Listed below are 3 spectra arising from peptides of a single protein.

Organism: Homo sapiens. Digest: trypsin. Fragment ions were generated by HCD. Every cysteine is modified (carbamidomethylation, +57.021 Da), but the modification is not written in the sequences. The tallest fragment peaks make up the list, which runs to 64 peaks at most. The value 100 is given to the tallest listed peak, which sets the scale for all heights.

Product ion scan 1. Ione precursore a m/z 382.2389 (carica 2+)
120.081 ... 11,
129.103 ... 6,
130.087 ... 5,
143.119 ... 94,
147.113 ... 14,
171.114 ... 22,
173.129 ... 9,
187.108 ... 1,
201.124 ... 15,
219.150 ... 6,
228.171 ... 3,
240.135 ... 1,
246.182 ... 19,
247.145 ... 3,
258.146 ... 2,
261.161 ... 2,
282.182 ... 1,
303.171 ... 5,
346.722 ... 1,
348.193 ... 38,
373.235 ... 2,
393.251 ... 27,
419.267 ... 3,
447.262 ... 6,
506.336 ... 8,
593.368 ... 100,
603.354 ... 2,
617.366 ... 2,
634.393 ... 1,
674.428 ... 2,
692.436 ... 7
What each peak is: imm. F at 120.081, y(1)-H2O at 129.103, y(1)-NH3 at 130.087, a(2) at 143.119, y(1) at 147.113, b(2) at 171.114, int. SI-CO at 173.129, int. VS at 187.108, int. SI at 201.124, int. FV-CO at 219.150, y(2)-H2O at 228.171, b(3)-H2O at 240.135, y(2) at 246.182, int. FV at 247.145, b(3) at 258.146, int. IF at 261.161, y(6)²⁺ at 346.722, int. SIF at 348.193, precursor-H2O²⁺ at 373.235, y(3) at 393.251, int. VSIF at 447.262, y(4) at 506.336, y(5) at 593.368, b(6) at 617.366, y(6)-H2O at 674.428, y(6) at 692.436
What it could be:
1. AVSIFVK (very strong, 99%)

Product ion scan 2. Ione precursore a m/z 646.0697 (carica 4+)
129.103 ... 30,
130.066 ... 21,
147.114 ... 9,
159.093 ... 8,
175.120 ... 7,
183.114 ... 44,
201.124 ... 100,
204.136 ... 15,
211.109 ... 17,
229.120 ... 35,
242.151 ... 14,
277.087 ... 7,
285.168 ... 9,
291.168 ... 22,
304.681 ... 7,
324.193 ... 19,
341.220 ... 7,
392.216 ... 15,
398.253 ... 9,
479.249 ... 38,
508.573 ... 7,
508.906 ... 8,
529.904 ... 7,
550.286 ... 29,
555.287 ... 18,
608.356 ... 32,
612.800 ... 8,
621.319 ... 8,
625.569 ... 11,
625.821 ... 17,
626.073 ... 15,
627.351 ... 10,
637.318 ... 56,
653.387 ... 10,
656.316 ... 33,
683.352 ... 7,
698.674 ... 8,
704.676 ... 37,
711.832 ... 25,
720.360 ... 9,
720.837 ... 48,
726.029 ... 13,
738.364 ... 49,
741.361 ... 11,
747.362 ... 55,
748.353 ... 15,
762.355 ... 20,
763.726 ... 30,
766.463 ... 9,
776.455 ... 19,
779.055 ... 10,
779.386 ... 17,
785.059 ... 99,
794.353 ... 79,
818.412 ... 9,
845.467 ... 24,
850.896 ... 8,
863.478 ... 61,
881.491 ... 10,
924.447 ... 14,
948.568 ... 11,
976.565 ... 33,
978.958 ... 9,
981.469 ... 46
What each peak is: y(1)-H2O at 129.103, y(1) at 147.114, imm. W at 159.093, a(2) at 201.124, y(2) at 204.136, b(2)-H2O at 211.109, b(2) at 229.120, int. LQ at 242.151, int. M[Oxidation]E at 277.087, int. QR at 285.168, y(3) at 291.168, b(5)-H2O²⁺ at 304.681, b(3)-H2O at 324.193, int. VLQ at 341.220, y(4) at 392.216, int. LQR at 398.253, y(5) at 479.249, y(15)³⁺ at 529.904, y(6) at 550.286, y(11)²⁺ at 555.287, b(5)-H2O at 608.356, y(12)²⁺ at 612.800, y(7) at 637.318, y(13)²⁺ at 656.316, y(20)³⁺ at 704.676, y(14)-H2O²⁺ at 711.832, y(8)-H2O at 720.360, y(14)²⁺ at 720.837, y(8) at 738.364, y(21)³⁺ at 747.362, y(15)-CH4SO²⁺ at 762.355, y(22)³⁺ at 785.059, y(15)²⁺ at 794.353, y(16)²⁺ at 850.896, b(8)-H2O at 863.478, b(8) at 881.491, y(9) at 924.447, b(9)-H2O at 976.565, y(10) at 981.469
What it could be:
1. EVLQRPASIM[Oxidation]ESDKGWTSASTSGK (very strong, 99%)

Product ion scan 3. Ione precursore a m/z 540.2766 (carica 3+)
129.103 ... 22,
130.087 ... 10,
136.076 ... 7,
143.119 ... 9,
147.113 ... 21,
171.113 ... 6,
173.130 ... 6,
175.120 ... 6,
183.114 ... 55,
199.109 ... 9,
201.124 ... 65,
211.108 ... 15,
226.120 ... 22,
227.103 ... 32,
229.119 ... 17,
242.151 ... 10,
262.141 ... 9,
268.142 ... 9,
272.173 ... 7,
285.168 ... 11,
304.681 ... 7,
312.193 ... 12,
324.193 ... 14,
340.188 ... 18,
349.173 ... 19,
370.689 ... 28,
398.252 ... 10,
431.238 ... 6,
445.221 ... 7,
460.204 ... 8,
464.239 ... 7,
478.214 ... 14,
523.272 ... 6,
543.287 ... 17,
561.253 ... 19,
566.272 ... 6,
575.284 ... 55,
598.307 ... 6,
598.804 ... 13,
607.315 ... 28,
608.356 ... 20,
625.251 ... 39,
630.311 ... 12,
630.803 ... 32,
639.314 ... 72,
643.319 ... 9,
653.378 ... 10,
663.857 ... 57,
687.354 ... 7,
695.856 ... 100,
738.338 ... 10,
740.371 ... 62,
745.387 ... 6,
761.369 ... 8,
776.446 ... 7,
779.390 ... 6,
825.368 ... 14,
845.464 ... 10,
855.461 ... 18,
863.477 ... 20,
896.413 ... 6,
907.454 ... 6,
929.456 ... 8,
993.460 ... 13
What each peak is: y(1)-H2O at 129.103, y(1)-NH3 at 130.087, y(1) at 147.113, a(2) at 201.124, b(2)-H2O at 211.108, b(2) at 229.119, int. LQ at 242.151, y(2) at 262.141, int. QR at 285.168, b(5)-H2O²⁺ at 304.681, b(3)-H2O at 324.193, y(3) at 349.173, int. LQR at 398.252, y(4)-H2O at 460.204, y(12)³⁺ at 464.239, y(4) at 478.214, y(10)-CH4SO²⁺ at 543.287, y(5)-CH4SO at 561.253, y(10)²⁺ at 575.284, y(11)-CH4SO²⁺ at 607.315, b(5)-H2O at 608.356, y(5) at 625.251, y(11)-H2O²⁺ at 630.311, y(11)-NH3²⁺ at 630.803, y(11)²⁺ at 639.314, y(12)-CH4SO²⁺ at 663.857, y(12)²⁺ at 695.856, y(6) at 738.338, y(13)²⁺ at 745.387, y(7)-CH4SO at 761.369, b(7)-H2O at 776.446, y(7) at 825.368, b(8)-H2O at 863.477, y(8) at 896.413, y(9)-CH4SO at 929.456, y(9) at 993.460
What it could be:
1. EVLQRPASIM[Oxidation]ESDK (very strong, 99%)

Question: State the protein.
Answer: Parathyroid hormone/parathyroid hormone-related peptide receptor (PTH1R, Q03431).

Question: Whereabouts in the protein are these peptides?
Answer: EVLQRPASIMESDK (54-67), EVLQRPASIMESDKGWTSASTSGK (54-77), AVSIFVK (234-240).

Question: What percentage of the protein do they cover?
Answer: Sequence coverage: 31/593 residues, 5%.